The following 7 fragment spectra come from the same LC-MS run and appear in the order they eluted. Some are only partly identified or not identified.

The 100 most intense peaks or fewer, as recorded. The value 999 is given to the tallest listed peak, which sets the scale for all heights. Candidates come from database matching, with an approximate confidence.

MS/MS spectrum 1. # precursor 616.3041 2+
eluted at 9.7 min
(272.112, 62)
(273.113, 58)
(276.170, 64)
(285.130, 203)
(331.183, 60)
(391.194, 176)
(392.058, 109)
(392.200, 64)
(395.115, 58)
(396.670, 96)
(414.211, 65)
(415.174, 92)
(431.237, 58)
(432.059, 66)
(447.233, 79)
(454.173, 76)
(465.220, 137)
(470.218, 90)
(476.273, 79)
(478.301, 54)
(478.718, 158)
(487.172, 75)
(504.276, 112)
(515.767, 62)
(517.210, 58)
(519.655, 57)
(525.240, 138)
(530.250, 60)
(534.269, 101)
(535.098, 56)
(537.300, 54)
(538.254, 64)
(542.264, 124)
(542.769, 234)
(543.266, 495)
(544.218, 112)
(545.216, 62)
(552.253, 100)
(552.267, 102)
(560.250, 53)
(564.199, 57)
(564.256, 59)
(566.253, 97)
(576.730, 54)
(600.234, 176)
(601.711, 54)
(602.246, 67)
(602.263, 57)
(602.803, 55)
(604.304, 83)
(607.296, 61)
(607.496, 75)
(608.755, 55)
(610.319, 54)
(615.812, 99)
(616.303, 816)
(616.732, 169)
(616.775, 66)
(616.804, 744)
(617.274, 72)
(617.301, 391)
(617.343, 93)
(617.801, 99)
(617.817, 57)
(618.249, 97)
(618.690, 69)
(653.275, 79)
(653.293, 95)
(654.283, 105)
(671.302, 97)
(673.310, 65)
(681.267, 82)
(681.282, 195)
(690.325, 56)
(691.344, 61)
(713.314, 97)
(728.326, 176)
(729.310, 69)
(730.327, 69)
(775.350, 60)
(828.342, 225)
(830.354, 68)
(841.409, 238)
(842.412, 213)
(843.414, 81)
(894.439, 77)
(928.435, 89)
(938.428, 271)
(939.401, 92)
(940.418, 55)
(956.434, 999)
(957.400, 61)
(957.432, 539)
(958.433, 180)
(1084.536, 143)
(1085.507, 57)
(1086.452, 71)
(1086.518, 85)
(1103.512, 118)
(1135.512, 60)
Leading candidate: FKDLGEE(-h2o)HFK
Est. probability: 80%
Other contenders: FKDLGE(-h2o)EHFK - 10%
Positional isomers that this scan does not fully resolve.
Observed mass: 1230.594 Da
Labelled peaks (first sequence):
| m/z | ion |
|---|---|
| 276.170 | b2 |
| 285.130 | internal HF |
| 391.194 | b3 |
| 392.200 | b3 M+1 |
| 414.211 | y3-NH3 |
| 431.237 | y3 |
| 470.218 | y8-NH3 2+ |
| 478.718 | y8 2+ |
| 504.276 | b4 |
| 525.240 | y4-NH3 |
| 534.269 | y9-NH3 2+ |
| 542.264 | y4 |
| 542.769 | y9 2+ |
| 607.296 | precursor-H2O 2+ |
| 616.303 | precursor 2+ |
| 616.804 | precursor 2+ M+1 |
| 617.301 | precursor 2+ M+2 |
| 617.801 | precursor 2+ M+3 |
| 653.293 | y5-H2O |
| 654.283 | y5-NH3 |
| 671.302 | y5 |
| 673.310 | b6-NH3 |
| 728.326 | y6 |
| 841.409 | y7 |
| 842.412 | y7 M+1 |
| 843.414 | y7 M+2 |
| 938.428 | b8 |
| 939.401 | y8-NH3 |
| 956.434 | y8 |
| 957.432 | y8 M+1 |
| 958.433 | y8 M+2 |
| 1084.536 | y9 |
| 1085.507 | b9 |

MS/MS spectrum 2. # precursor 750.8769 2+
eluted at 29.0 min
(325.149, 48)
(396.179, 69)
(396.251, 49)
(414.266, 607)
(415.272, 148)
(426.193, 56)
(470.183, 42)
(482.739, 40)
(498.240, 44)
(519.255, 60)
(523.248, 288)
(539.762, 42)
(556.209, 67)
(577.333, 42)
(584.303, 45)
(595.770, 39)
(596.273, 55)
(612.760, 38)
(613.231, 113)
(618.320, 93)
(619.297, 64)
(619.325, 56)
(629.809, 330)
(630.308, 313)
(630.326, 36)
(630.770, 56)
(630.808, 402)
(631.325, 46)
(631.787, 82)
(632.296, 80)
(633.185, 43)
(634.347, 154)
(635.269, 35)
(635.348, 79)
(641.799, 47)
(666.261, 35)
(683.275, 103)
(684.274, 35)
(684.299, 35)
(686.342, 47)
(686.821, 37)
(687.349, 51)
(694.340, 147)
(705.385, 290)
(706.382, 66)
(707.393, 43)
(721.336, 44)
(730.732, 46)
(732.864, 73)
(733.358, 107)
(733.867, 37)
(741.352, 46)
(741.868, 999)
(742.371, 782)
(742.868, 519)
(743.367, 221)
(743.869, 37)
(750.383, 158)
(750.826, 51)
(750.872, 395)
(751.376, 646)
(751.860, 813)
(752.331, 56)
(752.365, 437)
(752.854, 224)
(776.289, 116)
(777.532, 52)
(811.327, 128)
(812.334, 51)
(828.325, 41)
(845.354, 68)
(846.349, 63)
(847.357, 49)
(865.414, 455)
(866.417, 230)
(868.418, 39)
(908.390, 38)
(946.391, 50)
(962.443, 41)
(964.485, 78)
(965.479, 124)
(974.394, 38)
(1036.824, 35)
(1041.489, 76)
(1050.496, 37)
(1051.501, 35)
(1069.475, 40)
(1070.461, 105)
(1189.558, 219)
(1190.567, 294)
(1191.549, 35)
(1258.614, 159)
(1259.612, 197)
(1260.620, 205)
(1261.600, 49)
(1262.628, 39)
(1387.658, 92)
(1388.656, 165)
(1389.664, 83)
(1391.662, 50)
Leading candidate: IQ(-nh3)PTNVC(cam)AGYPLGK
Est. probability: 40%
Other contenders: IQPTN(-nh3)VC(cam)AGYPLGK - 30%
Positional isomers that this scan does not fully resolve.
Observed mass: 1499.739 Da
Labelled peaks (first sequence):
| m/z | ion |
|---|---|
| 414.266 | y4 |
| 415.272 | y4 M+1 |
| 482.739 | y9 2+ |
| 519.255 | b5-H2O |
| 539.762 | y10 2+ |
| 577.333 | y5 |
| 618.320 | b6-H2O |
| 619.297 | b6-NH3 |
| 619.325 | b6-H2O M+1 |
| 629.809 | y12-H2O 2+ |
| 630.308 | y12-H2O 2+ M+1 |
| 630.808 | y12-H2O 2+ M+2 |
| 634.347 | y6 |
| 635.348 | y6 M+1 |
| 694.340 | y13 2+ |
| 705.385 | y7 |
| 706.382 | y7 M+1 |
| 741.868 | precursor-H2O 2+ |
| 742.371 | precursor-H2O 2+ M+1 |
| 742.868 | precursor-H2O 2+ M+2 |
| 743.367 | precursor-H2O 2+ M+3 |
| 750.872 | precursor 2+ |
| 751.376 | precursor 2+ M+1 |
| 865.414 | y8 |
| 866.417 | y8 M+1 |
| 964.485 | y9 |
| 1069.475 | b10-H2O |
| 1070.461 | b10-NH3 |
| 1258.614 | y12-H2O |
| 1259.612 | y12-NH3 |
| 1260.620 | y12-NH3 M+1 |
| 1387.658 | y13 |

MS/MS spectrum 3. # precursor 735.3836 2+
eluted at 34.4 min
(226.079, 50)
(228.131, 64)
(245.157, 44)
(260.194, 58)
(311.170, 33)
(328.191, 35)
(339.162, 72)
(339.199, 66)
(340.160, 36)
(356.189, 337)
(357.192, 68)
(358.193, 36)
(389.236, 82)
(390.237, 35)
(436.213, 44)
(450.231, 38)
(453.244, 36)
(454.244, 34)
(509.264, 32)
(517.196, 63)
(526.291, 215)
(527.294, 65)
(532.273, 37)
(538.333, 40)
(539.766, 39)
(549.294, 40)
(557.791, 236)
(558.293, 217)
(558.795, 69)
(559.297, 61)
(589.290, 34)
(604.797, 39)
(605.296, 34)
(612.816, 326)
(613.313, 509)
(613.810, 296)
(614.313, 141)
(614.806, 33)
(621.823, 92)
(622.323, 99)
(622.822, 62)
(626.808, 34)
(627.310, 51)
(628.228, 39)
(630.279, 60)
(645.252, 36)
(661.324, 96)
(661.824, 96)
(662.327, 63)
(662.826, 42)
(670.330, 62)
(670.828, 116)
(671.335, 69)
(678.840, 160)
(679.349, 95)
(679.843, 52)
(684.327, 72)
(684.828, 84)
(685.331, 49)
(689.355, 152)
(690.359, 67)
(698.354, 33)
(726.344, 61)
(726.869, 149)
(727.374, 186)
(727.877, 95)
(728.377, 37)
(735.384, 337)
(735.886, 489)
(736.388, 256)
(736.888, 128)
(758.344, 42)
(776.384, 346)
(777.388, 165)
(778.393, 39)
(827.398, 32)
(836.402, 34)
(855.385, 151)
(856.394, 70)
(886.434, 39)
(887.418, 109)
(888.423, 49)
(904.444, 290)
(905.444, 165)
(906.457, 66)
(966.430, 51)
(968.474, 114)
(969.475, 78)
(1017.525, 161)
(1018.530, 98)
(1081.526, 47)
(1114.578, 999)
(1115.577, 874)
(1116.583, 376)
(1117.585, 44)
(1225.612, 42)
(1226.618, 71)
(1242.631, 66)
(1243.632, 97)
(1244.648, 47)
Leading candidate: LNQPLQSYHELK
Est. probability: 99%
Other contenders: nothing close
Precursor mass error: -10.0 ppm
Observed mass: 1468.753 Da
Labelled peaks:
| m/z | ion |
|---|---|
| 228.131 | b2 |
| 260.194 | y2 |
| 328.191 | a3 |
| 339.162 | b3-NH3 |
| 339.199 | internal QPL |
| 340.160 | internal NQP |
| 356.189 | b3 |
| 357.192 | b3 M+1 |
| 358.193 | b3 M+2 |
| 389.236 | y3 |
| 390.237 | y3 M+1 |
| 436.213 | b4-NH3 |
| 453.244 | b4 |
| 509.264 | y8 2+ |
| 517.196 | internal SYHE |
| 526.291 | y4 |
| 527.294 | y4 M+1 |
| 549.294 | b5-NH3 |
| 557.791 | y9 2+ |
| 558.293 | y9 2+ M+1 |
| 558.795 | y9 2+ M+2 |
| 559.297 | y9 2+ M+3 |
| 589.290 | internal PLQSY |
| 612.816 | y10-H2O 2+ |
| 613.313 | y10-NH3 2+ |
| 613.810 | y10-NH3 2+ M+1 |
| 614.313 | y10-NH3 2+ M+2 |
| 621.823 | y10 2+ |
| 622.323 | y10 2+ M+1 |
| 622.822 | y10 2+ M+2 |
| 670.330 | y11-NH3 2+ |
| 678.840 | y11 2+ |
| 689.355 | y5 |
| 690.359 | y5 M+1 |
| 726.344 | internal PLQSYH |
| 726.869 | precursor-NH3 2+ |
| 727.374 | precursor-NH3 2+ M+1 |
| 727.877 | precursor-NH3 2+ M+2 |
| 728.377 | precursor-NH3 2+ M+3 |
| 735.384 | precursor 2+ |
| 735.886 | precursor 2+ M+1 |
| 736.388 | precursor 2+ M+2 |
| 736.888 | precursor 2+ M+3 |
| 776.384 | y6 |
| 777.388 | y6 M+1 |
| 778.393 | y6 M+2 |
| 886.434 | y7-H2O |
| 887.418 | y7-NH3 |
| 888.423 | y7-NH3 M+1 |
| 904.444 | y7 |
| 905.444 | y7 M+1 |
| 1017.525 | y8 |
| 1018.530 | y8 M+1 |
| 1081.526 | b9 |
| 1114.578 | y9 |
| 1115.577 | y9 M+1 |
| 1116.583 | y9 M+2 |
| 1117.585 | y9 M+3 |
| 1225.612 | y10-NH3 |
| 1242.631 | y10 |
| 1243.632 | y10 M+1 |

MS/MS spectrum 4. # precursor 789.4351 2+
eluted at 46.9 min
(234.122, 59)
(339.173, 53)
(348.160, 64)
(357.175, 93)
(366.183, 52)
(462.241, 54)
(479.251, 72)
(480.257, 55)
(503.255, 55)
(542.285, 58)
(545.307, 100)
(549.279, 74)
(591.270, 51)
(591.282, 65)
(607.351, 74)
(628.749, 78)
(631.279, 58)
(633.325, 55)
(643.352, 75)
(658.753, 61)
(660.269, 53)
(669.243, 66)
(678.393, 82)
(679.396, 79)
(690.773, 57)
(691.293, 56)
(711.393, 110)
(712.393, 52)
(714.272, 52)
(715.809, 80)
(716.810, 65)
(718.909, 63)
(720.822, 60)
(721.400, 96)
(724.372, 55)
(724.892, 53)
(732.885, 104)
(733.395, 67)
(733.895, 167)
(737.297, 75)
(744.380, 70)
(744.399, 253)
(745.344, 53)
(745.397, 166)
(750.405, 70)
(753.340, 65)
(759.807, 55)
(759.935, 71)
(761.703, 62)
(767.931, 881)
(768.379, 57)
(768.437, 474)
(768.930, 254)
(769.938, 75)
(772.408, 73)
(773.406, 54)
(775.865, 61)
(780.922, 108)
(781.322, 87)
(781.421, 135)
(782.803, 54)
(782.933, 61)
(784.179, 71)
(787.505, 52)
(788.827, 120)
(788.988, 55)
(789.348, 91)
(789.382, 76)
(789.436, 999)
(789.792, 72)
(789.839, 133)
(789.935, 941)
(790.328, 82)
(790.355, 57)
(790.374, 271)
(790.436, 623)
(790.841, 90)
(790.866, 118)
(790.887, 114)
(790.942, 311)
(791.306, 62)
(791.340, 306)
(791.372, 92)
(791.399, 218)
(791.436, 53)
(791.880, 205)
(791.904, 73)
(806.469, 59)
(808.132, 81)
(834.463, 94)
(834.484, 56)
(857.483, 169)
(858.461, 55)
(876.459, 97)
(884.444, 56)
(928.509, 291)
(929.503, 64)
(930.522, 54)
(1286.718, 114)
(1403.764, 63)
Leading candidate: LHLDK(carb)AIAQLAADR
Est. probability: 35%
Other contenders: (carb)-LHLDKAIAQLAADR - 5%
Positional isomers that this scan does not fully resolve.
Observed mass: 1576.856 Da
Labelled peaks (first sequence):
| m/z | ion |
|---|---|
| 545.307 | y5 |
| 721.400 | b6 |
| 744.399 | y7 |
| 745.397 | y7 M+1 |
| 780.922 | precursor-NH3 2+ |
| 781.421 | precursor-NH3 2+ M+1 |
| 789.436 | precursor 2+ |
| 789.935 | precursor 2+ M+1 |
| 834.484 | b7 |
| 857.483 | y8 |
| 1403.764 | b13 |

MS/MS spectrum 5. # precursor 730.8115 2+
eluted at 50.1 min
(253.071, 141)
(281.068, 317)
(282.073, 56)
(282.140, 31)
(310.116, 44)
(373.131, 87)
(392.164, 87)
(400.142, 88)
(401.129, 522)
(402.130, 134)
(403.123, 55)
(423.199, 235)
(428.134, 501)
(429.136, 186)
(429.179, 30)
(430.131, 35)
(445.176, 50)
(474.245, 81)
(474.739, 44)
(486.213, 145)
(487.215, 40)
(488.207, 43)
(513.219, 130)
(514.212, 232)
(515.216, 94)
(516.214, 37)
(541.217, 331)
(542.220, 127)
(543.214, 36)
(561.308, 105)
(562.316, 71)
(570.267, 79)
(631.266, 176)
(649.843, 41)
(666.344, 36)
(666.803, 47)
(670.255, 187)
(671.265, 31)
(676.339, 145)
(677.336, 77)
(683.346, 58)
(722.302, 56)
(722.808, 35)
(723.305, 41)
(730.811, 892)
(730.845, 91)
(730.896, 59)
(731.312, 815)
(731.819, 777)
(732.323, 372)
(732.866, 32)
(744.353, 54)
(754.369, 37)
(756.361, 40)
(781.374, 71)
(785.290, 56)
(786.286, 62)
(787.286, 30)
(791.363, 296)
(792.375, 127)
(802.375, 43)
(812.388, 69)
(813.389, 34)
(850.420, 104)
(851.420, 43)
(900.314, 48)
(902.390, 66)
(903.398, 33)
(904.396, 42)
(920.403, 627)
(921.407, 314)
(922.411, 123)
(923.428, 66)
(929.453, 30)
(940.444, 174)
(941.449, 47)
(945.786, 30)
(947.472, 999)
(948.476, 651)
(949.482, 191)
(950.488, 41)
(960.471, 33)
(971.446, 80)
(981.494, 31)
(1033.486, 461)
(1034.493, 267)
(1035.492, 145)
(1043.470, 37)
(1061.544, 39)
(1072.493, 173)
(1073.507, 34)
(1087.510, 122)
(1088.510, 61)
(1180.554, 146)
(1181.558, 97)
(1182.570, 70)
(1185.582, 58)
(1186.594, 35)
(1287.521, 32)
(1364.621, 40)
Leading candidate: C(pyrocam)HFIEDDC(cam)LLR
Est. probability: 75%
Other contenders: nothing close
Observed mass: 1459.608 Da
Labelled peaks:
| m/z | ion |
|---|---|
| 253.071 | a2 |
| 281.068 | b2 |
| 282.073 | b2 M+1 |
| 400.142 | a3 |
| 428.134 | b3 |
| 429.136 | b3 M+1 |
| 513.219 | a4 |
| 541.217 | b4 |
| 542.220 | b4 M+1 |
| 561.308 | y4 |
| 562.316 | y4 M+1 |
| 670.255 | b5 |
| 676.339 | y5 |
| 677.336 | y5 M+1 |
| 722.302 | precursor-NH3 2+ |
| 722.808 | precursor-NH3 2+ M+1 |
| 723.305 | precursor-NH3 2+ M+2 |
| 730.811 | precursor 2+ |
| 731.312 | precursor 2+ M+1 |
| 731.819 | precursor 2+ M+2 |
| 732.323 | precursor 2+ M+3 |
| 785.290 | b6 |
| 791.363 | y6 |
| 900.314 | b7 |
| 902.390 | y7-H2O |
| 903.398 | y7-H2O M+1 |
| 920.403 | y7 |
| 921.407 | y7 M+1 |
| 922.411 | y7 M+2 |
| 1033.486 | y8 |
| 1034.493 | y8 M+1 |
| 1035.492 | y8 M+2 |
| 1180.554 | y9 |
| 1181.558 | y9 M+1 |
| 1182.570 | y9 M+2 |

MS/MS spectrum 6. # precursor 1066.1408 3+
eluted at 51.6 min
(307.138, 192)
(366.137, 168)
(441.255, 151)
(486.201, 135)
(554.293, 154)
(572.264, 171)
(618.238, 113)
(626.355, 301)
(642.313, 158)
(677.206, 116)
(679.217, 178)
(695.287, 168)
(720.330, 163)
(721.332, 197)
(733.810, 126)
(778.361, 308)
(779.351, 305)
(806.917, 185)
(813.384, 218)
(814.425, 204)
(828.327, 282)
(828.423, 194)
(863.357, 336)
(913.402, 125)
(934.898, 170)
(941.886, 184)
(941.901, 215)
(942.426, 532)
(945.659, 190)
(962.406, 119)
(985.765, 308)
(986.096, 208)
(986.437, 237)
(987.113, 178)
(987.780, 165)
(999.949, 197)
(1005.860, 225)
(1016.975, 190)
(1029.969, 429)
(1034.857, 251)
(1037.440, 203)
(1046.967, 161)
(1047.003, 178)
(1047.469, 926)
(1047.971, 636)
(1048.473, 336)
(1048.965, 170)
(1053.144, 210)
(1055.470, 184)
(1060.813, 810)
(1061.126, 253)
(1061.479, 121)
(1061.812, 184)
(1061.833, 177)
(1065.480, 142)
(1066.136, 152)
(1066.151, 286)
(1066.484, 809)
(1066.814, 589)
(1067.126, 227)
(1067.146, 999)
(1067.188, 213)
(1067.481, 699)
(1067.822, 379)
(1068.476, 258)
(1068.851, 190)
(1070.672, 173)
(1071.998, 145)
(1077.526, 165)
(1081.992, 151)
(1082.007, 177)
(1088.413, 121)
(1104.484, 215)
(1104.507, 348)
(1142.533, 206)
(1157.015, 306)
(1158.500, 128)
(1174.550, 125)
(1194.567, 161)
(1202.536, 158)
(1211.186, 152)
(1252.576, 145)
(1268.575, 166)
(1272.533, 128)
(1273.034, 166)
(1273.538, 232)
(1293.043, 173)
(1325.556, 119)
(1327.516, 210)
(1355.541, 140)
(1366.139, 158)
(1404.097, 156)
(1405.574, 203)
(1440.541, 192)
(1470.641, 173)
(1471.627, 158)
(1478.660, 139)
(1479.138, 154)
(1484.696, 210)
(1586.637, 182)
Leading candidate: IQPTNVC(cam)AGYPLGK(carb)IDTC(cam)QGDSGGPLM(ox)C(cam)K
Est. probability: 25%
Other contenders: nothing close
Observed mass: 3195.401 Da
Labelled peaks:
| m/z | ion |
|---|---|
| 307.138 | y2 |
| 554.293 | b5 |
| 721.332 | y6 |
| 778.361 | y7 |
| 813.384 | b7 |
| 828.423 | b15 2+ |
| 913.402 | y16 2+ |
| 941.901 | y17 2+ |
| 962.406 | y9-H2O |
| 985.765 | y27 3+ |
| 986.096 | y27 3+ M+1 |
| 986.437 | y27 3+ M+2 |
| 1037.440 | y10 |
| 1046.967 | y19 2+ |
| 1066.151 | precursor 3+ |
| 1066.484 | precursor 3+ M+1 |
| 1066.814 | precursor 3+ M+2 |
| 1067.146 | precursor 3+ M+3 |
| 1071.998 | b19-NH3 2+ |
| 1104.507 | b10 |
| 1157.015 | y21 2+ |
| 1272.533 | y23 2+ |
| 1273.034 | y23 2+ M+1 |
| 1273.538 | y23 2+ M+2 |

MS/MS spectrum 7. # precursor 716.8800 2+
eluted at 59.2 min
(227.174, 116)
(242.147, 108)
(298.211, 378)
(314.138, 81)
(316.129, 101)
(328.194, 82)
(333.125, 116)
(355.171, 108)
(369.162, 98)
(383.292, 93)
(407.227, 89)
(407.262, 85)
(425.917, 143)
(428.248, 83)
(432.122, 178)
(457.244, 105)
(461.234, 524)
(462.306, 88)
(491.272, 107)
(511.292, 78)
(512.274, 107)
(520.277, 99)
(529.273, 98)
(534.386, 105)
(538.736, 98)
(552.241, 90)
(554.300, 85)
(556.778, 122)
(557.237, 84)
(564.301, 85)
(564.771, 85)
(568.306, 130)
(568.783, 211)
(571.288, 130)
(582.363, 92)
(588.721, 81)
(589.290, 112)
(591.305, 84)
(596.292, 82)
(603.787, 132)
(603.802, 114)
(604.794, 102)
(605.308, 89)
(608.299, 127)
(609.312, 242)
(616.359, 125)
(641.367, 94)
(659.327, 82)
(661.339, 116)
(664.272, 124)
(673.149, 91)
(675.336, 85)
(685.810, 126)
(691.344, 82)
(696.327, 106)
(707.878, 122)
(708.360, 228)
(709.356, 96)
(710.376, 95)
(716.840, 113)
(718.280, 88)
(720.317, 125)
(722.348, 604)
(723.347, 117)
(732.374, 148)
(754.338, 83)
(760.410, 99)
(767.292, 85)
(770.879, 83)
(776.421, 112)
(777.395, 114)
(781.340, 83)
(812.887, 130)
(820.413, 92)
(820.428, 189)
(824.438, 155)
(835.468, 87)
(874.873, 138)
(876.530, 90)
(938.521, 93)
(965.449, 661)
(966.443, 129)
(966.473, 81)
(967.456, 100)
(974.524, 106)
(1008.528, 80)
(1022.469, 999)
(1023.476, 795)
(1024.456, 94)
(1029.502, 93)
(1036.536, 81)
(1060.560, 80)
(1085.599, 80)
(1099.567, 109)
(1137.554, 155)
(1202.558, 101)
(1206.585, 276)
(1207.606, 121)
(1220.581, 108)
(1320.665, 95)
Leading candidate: LLAIGGWNFGTQR
Est. probability: 99%
Other contenders: nothing close
Precursor mass error: -11.7 ppm
Observed mass: 1431.745 Da
Labelled peaks:
| m/z | ion |
|---|---|
| 227.174 | b2 |
| 242.147 | internal AIG |
| 298.211 | b3 |
| 461.234 | y4 |
| 603.802 | y11 2+ |
| 608.299 | y5 |
| 707.878 | precursor-H2O 2+ |
| 708.360 | precursor-NH3 2+ |
| 722.348 | y6 |
| 723.347 | y6 M+1 |
| 965.449 | y8 |
| 966.443 | y8 M+1 |
| 1022.469 | y9 |
| 1023.476 | y9 M+1 |
| 1206.585 | y11 |

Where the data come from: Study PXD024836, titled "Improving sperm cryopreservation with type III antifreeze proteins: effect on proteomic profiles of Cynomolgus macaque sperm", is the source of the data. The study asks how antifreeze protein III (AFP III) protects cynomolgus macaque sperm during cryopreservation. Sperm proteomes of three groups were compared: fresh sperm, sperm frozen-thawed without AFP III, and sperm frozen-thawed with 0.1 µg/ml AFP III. Sample conditions: organism: Macaca fascicularis; material: sperm. Digestion of the proteins employed trypsin. The peptides were measured on timsTOF Pro.